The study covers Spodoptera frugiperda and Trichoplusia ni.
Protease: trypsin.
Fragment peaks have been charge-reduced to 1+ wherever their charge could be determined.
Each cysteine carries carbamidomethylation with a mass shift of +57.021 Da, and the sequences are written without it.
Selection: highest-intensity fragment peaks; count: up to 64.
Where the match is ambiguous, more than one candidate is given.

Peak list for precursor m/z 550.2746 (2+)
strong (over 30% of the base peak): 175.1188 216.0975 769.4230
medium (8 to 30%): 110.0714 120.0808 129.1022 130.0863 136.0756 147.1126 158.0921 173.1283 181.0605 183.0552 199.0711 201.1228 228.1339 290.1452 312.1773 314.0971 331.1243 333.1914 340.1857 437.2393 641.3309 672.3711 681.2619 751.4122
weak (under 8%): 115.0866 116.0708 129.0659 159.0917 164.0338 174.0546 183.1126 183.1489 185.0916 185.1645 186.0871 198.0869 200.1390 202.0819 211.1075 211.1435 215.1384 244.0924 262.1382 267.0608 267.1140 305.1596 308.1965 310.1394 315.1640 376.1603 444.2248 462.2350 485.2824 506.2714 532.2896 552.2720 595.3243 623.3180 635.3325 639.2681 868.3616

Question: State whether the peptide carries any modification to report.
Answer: No, none to report.

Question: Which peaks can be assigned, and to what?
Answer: y6 = 769.4230, b2 = 216.0975, y1-H2O = 129.1022, y5 = 672.3711, internal-PPLE = 437.2393, y1 = 147.1126, y2 = 333.1914, b3 = 331.1243, b3-NH3 = 314.0971, y1-NH3 = 130.0863, internal-PLE = 340.1857, b2-NH3 = 199.0711, y6-H2O = 751.4122, internal-PPLEW = 623.3180, y3-H2O = 444.2248, b2-H2O = 198.0869, y3 = 462.2350, internal-PPL = 308.1965, immonium W = 159.0917, internal-DPP = 310.1394

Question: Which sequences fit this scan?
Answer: SQDPPLEWK - secure, 99%

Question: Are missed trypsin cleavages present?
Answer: None were missed.